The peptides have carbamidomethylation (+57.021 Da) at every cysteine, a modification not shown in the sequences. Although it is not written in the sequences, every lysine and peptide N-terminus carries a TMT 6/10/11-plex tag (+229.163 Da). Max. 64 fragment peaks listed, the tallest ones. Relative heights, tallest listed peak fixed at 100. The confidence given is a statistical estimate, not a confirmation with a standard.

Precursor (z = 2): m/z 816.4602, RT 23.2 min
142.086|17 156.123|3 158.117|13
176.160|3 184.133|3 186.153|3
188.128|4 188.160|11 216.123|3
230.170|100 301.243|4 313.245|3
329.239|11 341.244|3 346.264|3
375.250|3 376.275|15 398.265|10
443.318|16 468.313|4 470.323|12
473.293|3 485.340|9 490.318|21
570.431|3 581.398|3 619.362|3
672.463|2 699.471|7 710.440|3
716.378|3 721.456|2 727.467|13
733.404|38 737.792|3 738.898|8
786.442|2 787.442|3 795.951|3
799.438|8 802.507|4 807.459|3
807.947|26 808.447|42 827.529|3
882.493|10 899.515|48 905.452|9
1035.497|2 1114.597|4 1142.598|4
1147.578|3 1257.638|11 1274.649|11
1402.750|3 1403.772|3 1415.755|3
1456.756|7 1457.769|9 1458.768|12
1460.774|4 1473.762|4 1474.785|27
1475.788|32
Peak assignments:
376.275,y1
490.318,y2
619.362,y3
733.404,y4
905.452,y6
1147.578,y8
329.239,b1
485.340,b2
727.467,b4
899.515,b6
1142.598,b8
473.293,y2-NH3
716.378,y4-NH3
468.313,b2-NH3
581.398,b3-NH3
710.440,b4-NH3
882.493,b6-NH3
301.243,a1
570.431,a3
699.471,a4
807.459,prec-H2O++
807.947,prec-NH3++
230.170,cleaved tag
808.447,prec-NH3++ 13C
Top hit: VRIEGDNENK [0.99]
Modifications: only the fixed ones
Chemical formula: C63[13C]8H120N18[15N]2O23
Theoretical neutral mass: 1630.9044 Da
Precursor mass error: +0.9 ppm
Bond coverage: 7 of 9
From protein: RNA-binding protein FXR1 (Fxr1, Q61584)
Taxon: Mus musculus
Observed mass: 1630.906 Da
Stretches of unproven order: I3-E4, G5-D6

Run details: Source organism: Mus musculus. Recorded for this sample: strain: C57BL/6 background; material: tibialis anterior muscle; health: mixed: healthy and Duchenne muscular dystrophy models; multiplexed genotypes: wild type, mdx, mdx52 (3 mice each); fraction: IEF fraction 64. The proteins had been digested by trypsin. Data were collected with HCD fragmentation on Q Exactive.